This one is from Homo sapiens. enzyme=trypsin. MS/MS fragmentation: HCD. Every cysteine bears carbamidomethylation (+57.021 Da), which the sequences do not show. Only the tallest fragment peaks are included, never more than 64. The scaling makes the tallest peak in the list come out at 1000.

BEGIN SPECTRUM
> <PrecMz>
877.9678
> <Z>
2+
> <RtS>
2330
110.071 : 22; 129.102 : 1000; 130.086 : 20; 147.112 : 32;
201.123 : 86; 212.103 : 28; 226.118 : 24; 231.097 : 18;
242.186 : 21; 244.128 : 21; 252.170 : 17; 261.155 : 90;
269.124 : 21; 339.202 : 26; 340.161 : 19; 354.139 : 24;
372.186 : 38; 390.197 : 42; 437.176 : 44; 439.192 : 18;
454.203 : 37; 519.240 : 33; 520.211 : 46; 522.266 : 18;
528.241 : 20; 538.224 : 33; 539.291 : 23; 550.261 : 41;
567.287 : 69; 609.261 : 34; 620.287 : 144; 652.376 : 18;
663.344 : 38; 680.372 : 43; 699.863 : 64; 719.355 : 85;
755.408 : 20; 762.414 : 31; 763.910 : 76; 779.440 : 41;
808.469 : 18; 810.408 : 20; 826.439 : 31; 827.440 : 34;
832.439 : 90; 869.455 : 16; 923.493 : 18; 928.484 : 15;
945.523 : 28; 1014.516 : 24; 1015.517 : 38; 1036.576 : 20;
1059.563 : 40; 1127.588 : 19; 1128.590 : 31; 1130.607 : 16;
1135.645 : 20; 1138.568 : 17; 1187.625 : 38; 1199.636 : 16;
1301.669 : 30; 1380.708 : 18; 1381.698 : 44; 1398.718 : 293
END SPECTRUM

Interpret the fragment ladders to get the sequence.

The precursor ion at m/z 877.9678 carries charge 2+, so its neutral mass is 1753.921 Da.

Series: y; read from: C-terminus; start: water plus a proton (19.018):
y1 147.112: +128.094 = K
y2 261.155: +114.043 = N
y3 390.197: +129.042 = E
y4 519.240: +129.043 = E
y5 620.287: +101.047 = T
y6 719.355: +99.068 = V
y7 832.439: +113.084 = L/I
y8 945.523: +113.084 = L/I
y9 1059.563: +114.040 = N
y10 1130.607: +71.044 = A
y11 1187.625: +57.018 = G
y12 1301.669: +114.044 = N
y13 1398.718: +97.049 = P
Last y -> MH+ (whole peptide): 356.21 = unidentified residues

b ladder as read from the N-terminus, with a proton (1.007) as the base:
b? 810.408: +809.401 = unidentified residues
b? 923.493: +113.085 = L/I
b? 1036.576: +113.083 = L/I
b? 1135.645: +99.069 = V

Combined: (356.21 Da)PNGANLLVTEENK. These steps give only the mass of each gap. Any L could be I.

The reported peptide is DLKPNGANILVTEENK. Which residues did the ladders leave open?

356.21: DLK, 356.206 by calculation
Peptide mass: 1753.921 Da (calculated).

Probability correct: 99%
Annotation: 129.102 is y1-H2O, 130.086 is y1-NH3, 147.112 is y1, 201.123 is a2, 212.103 is int PN, 231.097 is int TE, 242.186 is int LK, 244.128 is y2-NH3, 261.155 is y2, 269.124 is int PNG, 339.202 is b3-H2O, 340.161 is int PNGA, 372.186 is y3-H2O, 390.197 is y3, 454.203 is int PNGAN, 519.240 is y4, 567.287 is int PNGANI, 620.287 is y5, 699.863 is y13++, 719.355 is y6, 763.910 is y14++, 810.408 is b8, 832.439 is y7, 869.455 is p-NH3++, 923.493 is b9, 945.523 is y8, 1036.576 is b10, 1059.563 is y9, 1130.607 is y10, 1135.645 is b11, 1187.625 is y11, 1301.669 is y12, 1380.708 is y13-H2O, 1381.698 is y13-NH3, 1398.718 is y13